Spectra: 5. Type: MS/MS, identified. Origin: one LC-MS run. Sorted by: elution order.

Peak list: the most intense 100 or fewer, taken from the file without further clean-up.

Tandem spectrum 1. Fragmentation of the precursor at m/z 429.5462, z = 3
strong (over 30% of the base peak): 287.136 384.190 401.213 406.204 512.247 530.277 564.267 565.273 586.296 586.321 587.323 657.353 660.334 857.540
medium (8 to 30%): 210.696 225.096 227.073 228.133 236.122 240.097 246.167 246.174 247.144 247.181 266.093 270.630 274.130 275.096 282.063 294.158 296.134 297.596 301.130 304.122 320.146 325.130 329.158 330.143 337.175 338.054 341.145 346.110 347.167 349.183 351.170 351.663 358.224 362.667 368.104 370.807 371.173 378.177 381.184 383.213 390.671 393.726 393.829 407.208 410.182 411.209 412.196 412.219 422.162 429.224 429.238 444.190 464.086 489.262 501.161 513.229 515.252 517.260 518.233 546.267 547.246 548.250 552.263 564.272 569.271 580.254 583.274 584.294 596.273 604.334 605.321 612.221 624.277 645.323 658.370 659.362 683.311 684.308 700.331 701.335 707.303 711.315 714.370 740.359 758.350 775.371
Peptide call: KYHSANGQPER
ID confidence: 0.85
Other possibilities: none found
Chemical formula: C54H83N19O18
Calculated mass: 1285.6163 Da
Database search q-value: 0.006
Measured neutral mass: 1285.617 Da
Labelled peaks: y2-NH3 (287.136) | int HSA (296.134) | b6 2+ (351.170) | b7-NH3 2+ (371.173) | y3-NH3 (384.190) | y3 (401.213) | b3-H2O (411.209) | b3-NH3 (412.196) | y4-NH3 (512.247) | y5-NH3 (569.271) | y5 (586.296) | y6-NH3 (683.311) | y6 (700.331) | y6 13C (701.335) | b7-H2O (740.359) | b7 (758.350)

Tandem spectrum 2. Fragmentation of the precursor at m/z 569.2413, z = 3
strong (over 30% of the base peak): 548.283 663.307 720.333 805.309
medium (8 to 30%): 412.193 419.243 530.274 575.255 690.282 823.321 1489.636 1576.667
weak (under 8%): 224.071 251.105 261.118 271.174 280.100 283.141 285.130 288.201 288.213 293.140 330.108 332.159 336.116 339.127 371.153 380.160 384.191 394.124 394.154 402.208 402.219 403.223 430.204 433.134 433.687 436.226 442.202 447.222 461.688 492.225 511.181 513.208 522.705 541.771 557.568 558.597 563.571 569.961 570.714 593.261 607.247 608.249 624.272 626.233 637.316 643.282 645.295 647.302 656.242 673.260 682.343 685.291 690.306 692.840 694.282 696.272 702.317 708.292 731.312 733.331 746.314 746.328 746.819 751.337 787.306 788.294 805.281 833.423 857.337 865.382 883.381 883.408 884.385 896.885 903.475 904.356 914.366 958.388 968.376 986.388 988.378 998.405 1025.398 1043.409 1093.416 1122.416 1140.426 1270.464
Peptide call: ESGRYDDYGDEMLR
ID confidence: 0.99
Other possibilities: none found
Chemical formula: C70H104N20O28S
Calculated mass: 1704.7050 Da
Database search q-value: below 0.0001
Measured neutral mass: 1704.702 Da
Labelled peaks: y2-NH3 (271.174) | y2 (288.201) | y5 2+ (332.159) | int DYG (336.116) | int YDD (394.124) | a4 (402.208) | y3-NH3 (402.219) | b4-H2O (412.193) | y3 (419.243) | b4 (430.204) | y7-NH3 2+ (433.687) | y7 2+ (442.202) | y4-H2O (530.274) | y4 (548.283) | precursor-NH3 3+ (563.571) | b5-H2O (575.255) | b5 (593.261) | y5-H2O (645.295) | y5 (663.307) | b6-H2O (690.282) | y6-H2O (702.317) | b6 (708.292) | y6 (720.333) | b7-H2O (805.309) | b7 (823.321) | y7-H2O (865.382) | a8 (958.388) | b8-H2O (968.376) | b8 (986.388) | b9-H2O (1025.398) | b9 (1043.409) | b10-H2O (1140.426) | y12 (1489.636) | y13 (1576.667)

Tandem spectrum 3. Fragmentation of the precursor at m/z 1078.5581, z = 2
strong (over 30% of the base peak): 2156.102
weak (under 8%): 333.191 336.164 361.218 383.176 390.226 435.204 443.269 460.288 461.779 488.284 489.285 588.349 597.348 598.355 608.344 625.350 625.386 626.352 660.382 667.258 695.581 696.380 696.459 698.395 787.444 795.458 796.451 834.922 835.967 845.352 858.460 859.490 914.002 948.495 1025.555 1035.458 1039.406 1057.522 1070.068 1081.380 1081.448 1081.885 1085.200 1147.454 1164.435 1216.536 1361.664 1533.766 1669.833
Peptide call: LFQVHAVTEGTDAQAQVSVR
ID confidence: 0.90
Other possibilities: none found
Chemical formula: C93H150N28O31
Calculated mass: 2155.1022 Da
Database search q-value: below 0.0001
Measured neutral mass: 2155.102 Da
Labelled peaks: y3 (361.218) | y4-NH3 (443.269) | y4 (460.288) | b4 (488.284) | y5 (588.349) | a5 (597.348) | b5 (625.350) | b6 (696.380) | y7 (787.444) | b7 (795.458) | y16 2+ (834.922) | y18 2+ (948.495) | b9 (1025.555) | y10-NH3 (1057.522) | precursor-NH3 2+ (1070.068) | y13 (1361.664) | precursor (2156.102)

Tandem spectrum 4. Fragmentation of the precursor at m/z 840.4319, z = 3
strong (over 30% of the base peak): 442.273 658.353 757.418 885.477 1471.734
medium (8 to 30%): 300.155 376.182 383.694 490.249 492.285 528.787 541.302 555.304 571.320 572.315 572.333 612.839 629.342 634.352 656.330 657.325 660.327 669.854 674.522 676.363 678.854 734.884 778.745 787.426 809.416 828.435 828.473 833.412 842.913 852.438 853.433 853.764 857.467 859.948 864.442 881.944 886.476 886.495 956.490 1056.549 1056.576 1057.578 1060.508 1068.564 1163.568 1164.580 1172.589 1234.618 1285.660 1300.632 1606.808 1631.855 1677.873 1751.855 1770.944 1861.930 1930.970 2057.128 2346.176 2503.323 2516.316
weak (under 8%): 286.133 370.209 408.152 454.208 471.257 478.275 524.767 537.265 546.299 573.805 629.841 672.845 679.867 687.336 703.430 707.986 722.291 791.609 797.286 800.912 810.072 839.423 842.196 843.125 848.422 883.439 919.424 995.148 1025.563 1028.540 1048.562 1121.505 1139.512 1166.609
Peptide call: AKSEMLGVAGDLLADYGAVSEPVAR
ID confidence: 0.99
Other possibilities: none found
Chemical formula: C109H179N29O37S
Calculated mass: 2518.2737 Da
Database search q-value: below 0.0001
Measured neutral mass: 2518.274 Da
Labelled peaks: int LAD (300.155) | y7-H2O 2+ (370.209) | y4 (442.273) | y10 2+ (524.767) | y5 (571.320) | b13-H2O 2+ (634.352) | y6 (658.353) | b6 (660.327) | b14-H2O 2+ (669.854) | b14 2+ (678.854) | y7 (757.418) | y8 (828.473) | y17 2+ (852.438) | b18 2+ (881.944) | y9 (885.477) | y9 13C (886.476) | y10 (1048.562) | y11 (1163.568) | y11 13C (1164.580) | b12 (1172.589) | y12 (1234.618) | b13 (1285.660) | b15 (1471.734) | b19 (1861.930) | b20-H2O (1930.970)

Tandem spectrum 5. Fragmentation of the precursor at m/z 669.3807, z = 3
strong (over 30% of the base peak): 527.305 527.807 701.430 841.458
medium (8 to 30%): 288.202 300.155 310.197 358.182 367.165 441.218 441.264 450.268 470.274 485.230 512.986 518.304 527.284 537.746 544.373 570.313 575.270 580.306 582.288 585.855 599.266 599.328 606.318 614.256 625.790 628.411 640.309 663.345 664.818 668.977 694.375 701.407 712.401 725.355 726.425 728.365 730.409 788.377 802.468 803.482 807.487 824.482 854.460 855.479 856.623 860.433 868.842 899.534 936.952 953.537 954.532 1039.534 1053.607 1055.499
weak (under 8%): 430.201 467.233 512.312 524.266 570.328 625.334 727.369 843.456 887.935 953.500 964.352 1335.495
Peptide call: VEAGQIELLPGPTSAAALLR
ID confidence: 0.90
Other possibilities: none found
Chemical formula: C89H152N24O28
Calculated mass: 2005.1208 Da
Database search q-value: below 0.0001
Measured neutral mass: 2005.120 Da
Labelled peaks: y2 (288.202) | b3 (300.155) | y9-H2O 2+ (441.264) | y9 2+ (450.268) | y10-NH3 2+ (470.274) | b5 (485.230) | y11-H2O 2+ (518.304) | y11 2+ (527.305) | y11 2+ 13C (527.807) | b6-H2O (580.306) | y7 (701.430) | b7 (727.369) | y8 (802.468) | y9 (899.534) | b9 (953.537) | y11 (1053.607)

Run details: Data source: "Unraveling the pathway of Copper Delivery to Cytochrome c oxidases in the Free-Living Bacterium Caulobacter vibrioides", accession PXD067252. In terms of species, the sample is from Caulobacter vibrioides NA1000. Experimental condition: strain: NA1000; material: whole cells. Enzymatic digestion was performed using trypsin. Spectra from timsTOF Pro.